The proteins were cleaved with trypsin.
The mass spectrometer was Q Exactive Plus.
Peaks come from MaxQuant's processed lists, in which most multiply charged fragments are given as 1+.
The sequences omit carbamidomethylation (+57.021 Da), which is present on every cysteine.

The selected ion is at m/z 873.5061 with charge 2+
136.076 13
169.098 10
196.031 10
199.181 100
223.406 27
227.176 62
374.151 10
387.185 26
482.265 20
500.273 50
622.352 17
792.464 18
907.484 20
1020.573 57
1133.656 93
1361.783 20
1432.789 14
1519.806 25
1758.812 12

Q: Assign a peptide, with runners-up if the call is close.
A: ILSADIILDGIFGTGIK
Match confidence: confident, 99%

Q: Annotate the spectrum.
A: 622.352 [y6], 792.464 [y8 +GI], 907.484 [y9 +D], 1020.573 [y10 +L], 1133.656 [y11 +I], 1361.783 [y13 +DI], 1432.789 [y14 +A], 227.176 [b2 +IL], 500.273 [b5 +SAD], 482.265 [b5-H2O], 199.181 [a2], 387.185 [internal LSAD]

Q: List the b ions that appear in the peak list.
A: b2 and b5.